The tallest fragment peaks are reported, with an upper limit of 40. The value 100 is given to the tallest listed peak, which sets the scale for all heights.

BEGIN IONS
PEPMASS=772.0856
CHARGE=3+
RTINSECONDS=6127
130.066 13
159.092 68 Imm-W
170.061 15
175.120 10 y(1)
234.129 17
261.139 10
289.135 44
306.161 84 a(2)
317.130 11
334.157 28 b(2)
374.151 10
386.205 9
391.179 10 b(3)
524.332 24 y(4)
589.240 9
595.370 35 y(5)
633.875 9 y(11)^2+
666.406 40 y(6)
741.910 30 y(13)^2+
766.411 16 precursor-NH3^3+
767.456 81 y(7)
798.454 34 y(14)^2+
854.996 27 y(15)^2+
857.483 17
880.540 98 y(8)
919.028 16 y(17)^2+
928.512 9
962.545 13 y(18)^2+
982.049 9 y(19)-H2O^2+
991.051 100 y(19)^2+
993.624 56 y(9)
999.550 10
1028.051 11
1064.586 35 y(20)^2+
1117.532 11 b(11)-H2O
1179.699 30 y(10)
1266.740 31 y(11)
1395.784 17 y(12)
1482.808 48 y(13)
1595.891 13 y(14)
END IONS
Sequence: WFGSGALLSESWILTAAHVLR, probability 99%
Calculated monoisotopic mass: 2313.2270 Da
Mass error: +3.4 ppm
Backbone bonds with an ion: 17 of 20
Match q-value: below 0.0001
Residues whose order the peaks leave open: G5-A6, H18-L20

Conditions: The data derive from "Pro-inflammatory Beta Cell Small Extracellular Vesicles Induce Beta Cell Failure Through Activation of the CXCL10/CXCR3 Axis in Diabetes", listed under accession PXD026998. Biological source: Mus musculus. The sample: strain: MIN6; material: small extracellular vesicles from beta cells; treatment: pro-inflammatory cytokines. Digested with trypsin. Setup: Orbitrap Fusion Lumos, HCD.